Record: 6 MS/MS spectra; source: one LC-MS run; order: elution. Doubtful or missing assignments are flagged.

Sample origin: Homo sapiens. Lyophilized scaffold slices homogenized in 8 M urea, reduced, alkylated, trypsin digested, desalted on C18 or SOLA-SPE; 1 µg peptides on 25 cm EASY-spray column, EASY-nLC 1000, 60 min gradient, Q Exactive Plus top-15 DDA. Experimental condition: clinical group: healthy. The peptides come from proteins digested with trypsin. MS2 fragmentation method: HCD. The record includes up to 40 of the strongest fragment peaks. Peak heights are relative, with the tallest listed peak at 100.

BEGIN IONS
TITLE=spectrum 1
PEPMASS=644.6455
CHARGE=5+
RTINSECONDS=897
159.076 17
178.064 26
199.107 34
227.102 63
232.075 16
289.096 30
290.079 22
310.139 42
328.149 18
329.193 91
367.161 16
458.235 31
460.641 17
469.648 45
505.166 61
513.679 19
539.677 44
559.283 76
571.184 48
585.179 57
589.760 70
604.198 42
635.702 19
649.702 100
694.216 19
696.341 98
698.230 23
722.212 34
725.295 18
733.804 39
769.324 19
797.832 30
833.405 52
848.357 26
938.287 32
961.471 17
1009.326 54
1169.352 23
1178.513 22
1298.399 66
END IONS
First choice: none found
Precursor neutral mass: 3218.191 Da

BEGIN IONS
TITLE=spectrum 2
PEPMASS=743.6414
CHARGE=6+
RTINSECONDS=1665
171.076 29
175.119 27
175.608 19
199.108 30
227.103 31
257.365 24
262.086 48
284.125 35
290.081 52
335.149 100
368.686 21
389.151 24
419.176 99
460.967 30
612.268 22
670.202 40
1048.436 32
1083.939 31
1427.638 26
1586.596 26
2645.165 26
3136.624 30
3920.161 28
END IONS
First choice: C(+57.02)EVNHFGFGPEGC(+57.02)KPC(+57.02)DC(+57.02)HPEGSLSLQC(+57.02)KDDGRC(+57.02)EC(+57.02)R with an M+2 precursor (0.60); or anything else (0.40)
Precursor neutral mass: 4455.805 Da (M+2 peak)
Fragment ions: {"175.119": "y1", "199.108": "internal PE-CO", "227.103": "internal PE", "262.086": "a2", "284.125": "internal GPE", "290.081": "b2", "335.149": "y2", "389.151": "b3", "419.176": "y6 2+", "1048.436": "b9"}

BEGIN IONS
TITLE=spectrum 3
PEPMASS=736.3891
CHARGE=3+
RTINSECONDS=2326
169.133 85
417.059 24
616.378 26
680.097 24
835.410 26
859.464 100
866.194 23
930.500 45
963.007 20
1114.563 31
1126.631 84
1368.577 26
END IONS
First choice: AFTKN(+0.98)GSGAVFPVAGADVQTLR (0.60); or anything else (0.40)
Precursor neutral mass: 2206.145 Da
Fragment ions: {"616.378": "y5", "859.464": "y8", "930.500": "y9", "1126.631": "y11"}

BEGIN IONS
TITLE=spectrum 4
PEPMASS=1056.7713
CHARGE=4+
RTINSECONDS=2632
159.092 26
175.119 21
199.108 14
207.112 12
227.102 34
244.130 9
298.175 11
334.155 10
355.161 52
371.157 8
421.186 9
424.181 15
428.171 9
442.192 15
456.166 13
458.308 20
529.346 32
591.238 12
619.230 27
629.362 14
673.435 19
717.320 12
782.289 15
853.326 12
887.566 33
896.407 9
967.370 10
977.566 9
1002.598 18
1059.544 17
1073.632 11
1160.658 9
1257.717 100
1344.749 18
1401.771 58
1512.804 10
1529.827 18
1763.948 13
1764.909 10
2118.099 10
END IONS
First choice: no peptide assigned
Precursor neutral mass: 4223.056 Da

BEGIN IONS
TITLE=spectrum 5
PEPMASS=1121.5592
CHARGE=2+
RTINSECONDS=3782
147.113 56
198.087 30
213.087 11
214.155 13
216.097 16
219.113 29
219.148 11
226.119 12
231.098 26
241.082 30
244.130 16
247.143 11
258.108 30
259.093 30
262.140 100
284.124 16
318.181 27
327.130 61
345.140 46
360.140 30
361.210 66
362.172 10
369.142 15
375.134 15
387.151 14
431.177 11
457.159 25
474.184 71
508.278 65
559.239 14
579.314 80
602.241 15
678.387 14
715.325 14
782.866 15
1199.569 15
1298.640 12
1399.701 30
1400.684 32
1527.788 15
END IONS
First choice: (+43.01)-ATEEQLKTVMENFVAFVDK (0.90)
Molecular formula: C99H156N24O33S | Calculated monoisotopic mass: 2241.0987 Da | Protein: Albumin (ALB, P02769) | Precursor neutral mass: 2241.104 Da
Fragment ions: {"147.113": "y1", "198.087": "b2-H2O", "213.087": "internal TE-H2O", "216.097": "b2", "219.113": "internal AF", "219.148": "internal FV-CO", "231.098": "internal TE", "241.082": "internal EE-H2O", "244.130": "y2-H2O", "247.143": "internal FV", "258.108": "internal EQ", "259.093": "internal EE", "262.140": "y2", "318.181": "internal FVA", "327.130": "b3-H2O", "345.140": "b3", "360.140": "internal TEE", "361.210": "y3", "362.172": "internal FVD", "369.142": "internal EEQ-H2O", "375.134": "internal MEN", "387.151": "internal EEQ", "474.184": "b4", "508.278": "y4", "579.314": "y5", "602.241": "b5", "678.387": "y6", "715.325": "b6", "782.866": "b13 2+", "1199.569": "y10", "1298.640": "y11", "1399.701": "y12", "1527.788": "y13"}

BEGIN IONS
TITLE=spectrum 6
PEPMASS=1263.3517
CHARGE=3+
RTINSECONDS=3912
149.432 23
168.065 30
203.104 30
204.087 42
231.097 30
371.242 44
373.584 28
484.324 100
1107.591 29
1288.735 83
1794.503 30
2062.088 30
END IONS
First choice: TEVSNNHVLIYLDKVTNETLTLTFTVLQDIPVR with an M+2 precursor (0.50); or TEVSNNHVLIYLDKVTN(+0.98)ETLTLTFTVLQDIPVR with an M+1 precursor (0.05); or anything else (0.45)
Precursor neutral mass: 3787.033 Da (M+2 peak)
Fragment ions, assuming the first: {"203.104": "a2", "231.097": "b2", "371.242": "y3", "484.324": "y4", "1107.591": "b10", "1288.735": "y11"}